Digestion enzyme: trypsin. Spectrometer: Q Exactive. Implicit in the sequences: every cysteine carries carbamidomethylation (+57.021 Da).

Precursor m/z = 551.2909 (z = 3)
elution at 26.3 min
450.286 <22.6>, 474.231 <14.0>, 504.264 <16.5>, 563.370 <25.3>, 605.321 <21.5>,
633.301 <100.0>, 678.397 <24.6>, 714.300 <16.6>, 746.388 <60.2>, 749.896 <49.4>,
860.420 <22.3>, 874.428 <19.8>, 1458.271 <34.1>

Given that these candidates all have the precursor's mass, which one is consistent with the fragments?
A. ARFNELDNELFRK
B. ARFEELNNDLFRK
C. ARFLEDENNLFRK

Best fit: B

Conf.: 99%
Ion assignments:
450.286 y3
563.370 y4
678.397 y5
504.264 b4
633.301 b5
746.388 b6
860.420 b7